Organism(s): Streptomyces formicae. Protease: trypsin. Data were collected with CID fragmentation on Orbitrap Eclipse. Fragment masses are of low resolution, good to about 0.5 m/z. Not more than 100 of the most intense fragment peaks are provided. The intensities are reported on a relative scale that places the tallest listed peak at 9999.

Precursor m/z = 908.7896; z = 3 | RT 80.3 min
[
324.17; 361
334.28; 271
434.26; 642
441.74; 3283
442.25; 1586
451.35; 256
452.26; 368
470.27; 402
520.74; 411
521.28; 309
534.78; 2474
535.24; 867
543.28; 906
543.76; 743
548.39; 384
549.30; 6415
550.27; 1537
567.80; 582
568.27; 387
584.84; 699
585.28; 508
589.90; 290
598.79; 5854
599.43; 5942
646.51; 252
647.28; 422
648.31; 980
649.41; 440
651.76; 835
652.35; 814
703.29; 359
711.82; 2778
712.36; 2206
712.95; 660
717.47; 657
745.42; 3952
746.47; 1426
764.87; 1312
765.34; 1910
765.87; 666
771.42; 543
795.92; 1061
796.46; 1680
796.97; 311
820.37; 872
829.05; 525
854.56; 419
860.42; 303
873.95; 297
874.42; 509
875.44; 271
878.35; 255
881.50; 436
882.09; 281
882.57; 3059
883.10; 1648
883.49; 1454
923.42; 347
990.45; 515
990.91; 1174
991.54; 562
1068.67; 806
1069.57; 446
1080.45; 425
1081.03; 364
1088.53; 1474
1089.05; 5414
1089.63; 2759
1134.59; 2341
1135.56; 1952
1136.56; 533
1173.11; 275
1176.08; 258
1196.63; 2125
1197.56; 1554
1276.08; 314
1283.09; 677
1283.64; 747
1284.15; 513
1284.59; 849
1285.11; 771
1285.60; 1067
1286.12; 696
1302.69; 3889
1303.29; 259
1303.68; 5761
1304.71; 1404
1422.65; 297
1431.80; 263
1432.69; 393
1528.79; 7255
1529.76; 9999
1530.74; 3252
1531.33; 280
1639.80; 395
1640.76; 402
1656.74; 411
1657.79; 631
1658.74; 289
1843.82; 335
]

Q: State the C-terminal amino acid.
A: Arginine (R)

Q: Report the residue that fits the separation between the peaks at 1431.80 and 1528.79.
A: Subtraction gives 96.99, which matches the residue mass of proline (P) (97.05).

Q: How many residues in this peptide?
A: Residue count: 21.

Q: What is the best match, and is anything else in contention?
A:
1. [+304.2071]-EDPVHWQPEPAPNSGFWAVTR (99%)

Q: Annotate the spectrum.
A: 1528.79 y14 | 549.30 b2 | 598.79 b7++ | 745.42 b4 | 1302.69 y12 | 441.74 b5++ | 882.57 b5 | 711.82 b9++ | 534.78 b6++ | 1134.59 y10 | 1196.63 b7 | 1135.56 y10 iso1 | 765.34 y14++ | 1197.56 b7 iso1 | 550.27 b2 iso1 | 1088.53 y19++ | 746.47 b4 iso1 | 990.91 y17++ | 795.92 b11++ | 651.76 y12++ | 1068.67 b6 | 717.47 a4 | 434.26 b1 | 567.80 y10++ | 829.05 y15++ | 1069.57 b6 iso1 | 1656.74 y15 | 1640.76 y15-NH3 iso1 | 1639.80 y15-NH3 | 923.42 y8 | 521.28 a2 | 1422.65 b9 | 1431.80 y13 | 646.51 b3

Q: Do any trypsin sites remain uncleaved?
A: The peptide contains none.